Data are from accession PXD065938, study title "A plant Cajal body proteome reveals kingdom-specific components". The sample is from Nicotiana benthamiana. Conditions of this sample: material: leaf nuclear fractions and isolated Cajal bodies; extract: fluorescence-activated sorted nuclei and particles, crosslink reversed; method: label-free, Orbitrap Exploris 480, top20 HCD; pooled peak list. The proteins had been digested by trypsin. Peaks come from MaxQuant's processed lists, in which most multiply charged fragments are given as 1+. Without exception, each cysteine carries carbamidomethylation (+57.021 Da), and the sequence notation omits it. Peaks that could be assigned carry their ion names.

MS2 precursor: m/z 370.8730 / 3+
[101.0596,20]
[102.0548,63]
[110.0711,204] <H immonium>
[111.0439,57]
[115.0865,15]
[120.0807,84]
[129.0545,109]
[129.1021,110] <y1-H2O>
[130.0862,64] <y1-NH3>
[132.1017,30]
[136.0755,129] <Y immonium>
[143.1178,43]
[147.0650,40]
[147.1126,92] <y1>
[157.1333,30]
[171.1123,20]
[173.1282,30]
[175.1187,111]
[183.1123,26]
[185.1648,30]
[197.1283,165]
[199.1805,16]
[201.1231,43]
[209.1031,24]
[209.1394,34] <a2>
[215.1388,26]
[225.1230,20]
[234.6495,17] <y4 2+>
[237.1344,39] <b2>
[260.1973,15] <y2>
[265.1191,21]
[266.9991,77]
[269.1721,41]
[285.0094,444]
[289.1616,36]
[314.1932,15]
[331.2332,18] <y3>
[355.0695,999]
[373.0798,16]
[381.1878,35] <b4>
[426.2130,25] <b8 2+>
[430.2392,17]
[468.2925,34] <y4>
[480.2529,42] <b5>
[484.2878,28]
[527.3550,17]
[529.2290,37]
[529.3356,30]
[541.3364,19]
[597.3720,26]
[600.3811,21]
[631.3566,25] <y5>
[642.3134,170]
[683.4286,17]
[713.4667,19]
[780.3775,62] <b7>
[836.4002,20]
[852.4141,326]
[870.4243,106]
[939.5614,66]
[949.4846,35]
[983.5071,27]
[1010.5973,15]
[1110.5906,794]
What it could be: {"HVSGVYHALK": "99%"}
Modifications: none
Precursor error: -0.9 ppm
Matched intensity: 18%
Bond coverage: 7 of 9
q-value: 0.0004
Neutral mass: 1109.597 Da
Residues whose order the peaks leave open: H1-V2, S3-G4